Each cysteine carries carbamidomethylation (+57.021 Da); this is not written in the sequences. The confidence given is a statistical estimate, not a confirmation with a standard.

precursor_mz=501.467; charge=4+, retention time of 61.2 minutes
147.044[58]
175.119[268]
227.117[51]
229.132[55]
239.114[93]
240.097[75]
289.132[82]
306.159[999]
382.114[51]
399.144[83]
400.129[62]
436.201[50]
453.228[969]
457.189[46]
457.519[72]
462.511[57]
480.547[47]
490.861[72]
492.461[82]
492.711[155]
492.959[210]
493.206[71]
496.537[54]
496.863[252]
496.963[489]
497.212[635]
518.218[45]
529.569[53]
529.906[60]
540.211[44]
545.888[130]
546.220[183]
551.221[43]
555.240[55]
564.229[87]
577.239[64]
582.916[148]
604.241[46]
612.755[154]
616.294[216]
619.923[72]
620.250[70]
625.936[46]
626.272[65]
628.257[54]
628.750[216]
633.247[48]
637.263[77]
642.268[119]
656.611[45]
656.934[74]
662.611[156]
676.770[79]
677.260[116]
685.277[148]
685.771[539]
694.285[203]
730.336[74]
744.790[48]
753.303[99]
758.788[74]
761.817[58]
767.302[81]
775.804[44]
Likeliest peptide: QQCFSKDIVENYFMR + a calcium ion in place of two protons (+37.947 Da) (site open)
Chance of being right: 0.90
Protein match: Transcription intermediary factor 1-beta (TRIM28, Q13263)
Position in protein: 122-136
Protein's organism: Homo sapiens
Labelled peaks: 175.12 -> y1+, 227.12 -> y3++, 229.13 -> a2+, 239.11 -> b2-H2O+, 240.10 -> b2-NH3+, 289.13 -> y2-NH3+, 306.16 -> y2+, 399.14 -> b3-H2O+, 400.13 -> b3-NH3+, 436.20 -> y3-NH3+, 453.23 -> y3+, 480.55 -> y11+++, 496.96 -> parent-H2O++++, 497.21 -> parent-NH3++++, 529.57 -> y12+++, 529.91 -> y12+++ isotope, 546.22 -> b4-H2O+, 564.23 -> b4+, 582.92 -> y13+++, 604.24 -> y9-NH3++, 612.76 -> y9++, 616.29 -> y4+, 628.26 -> b10-H2O++, 628.75 -> b10-NH3++, 633.25 -> b5-H2O+, 637.26 -> b10++, 685.28 -> b11-H2O++, 685.77 -> b11-NH3++, 694.29 -> b11++, 730.34 -> y5+, 767.30 -> b12-NH3++

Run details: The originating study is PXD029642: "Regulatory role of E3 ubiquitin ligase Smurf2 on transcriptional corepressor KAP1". Sample from Homo sapiens. Sample details: strain: HEK293T; material: cells; genotype: FLAG-KAP1 overexpression. Protease for the digest: trypsin. The peptide ions were fragmented by HCD; the mass spectrometer was Q Exactive.